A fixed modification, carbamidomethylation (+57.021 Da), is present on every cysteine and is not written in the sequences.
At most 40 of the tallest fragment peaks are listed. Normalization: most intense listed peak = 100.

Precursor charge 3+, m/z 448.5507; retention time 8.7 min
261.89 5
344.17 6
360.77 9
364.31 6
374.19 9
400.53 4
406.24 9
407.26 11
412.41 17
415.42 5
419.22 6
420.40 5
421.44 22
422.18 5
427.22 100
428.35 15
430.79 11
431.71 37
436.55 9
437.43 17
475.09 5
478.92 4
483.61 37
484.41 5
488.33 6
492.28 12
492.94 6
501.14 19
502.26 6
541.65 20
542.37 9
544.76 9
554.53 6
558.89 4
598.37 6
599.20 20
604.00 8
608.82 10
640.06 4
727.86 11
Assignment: M[+15.9949]NVQQSDQLHK 99%
Elemental formula: C54H90N18O20S; Theoretical neutral mass: 1342.6299 Da; Backbone bonds with an ion: 3 of 10; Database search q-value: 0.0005; Protein match: Nuclease SbcCD subunit C (C8U37_1232, A0A2T5IBM3); Residues: 442-452; Organism: Trichococcus patagoniensis
Peak identities: 364.31 y6++, 492.28 y8++, 541.65 y9++

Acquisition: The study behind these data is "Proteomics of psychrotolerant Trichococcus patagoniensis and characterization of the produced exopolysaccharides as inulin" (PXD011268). The sample was sourced from Trichococcus patagoniensis. Recorded for this sample: strain: DSM 18806T; material: cells; treatment: growth at 30 °C; extract: French press lysate, in-gel tryptic digest; fraction: gel slice a. The peptides result from digestion with trypsin. Note that the data were acquired on LTQ Orbitrap with CID fragmentation. Low-resolution MS/MS; allow 0.5 m/z on fragment masses.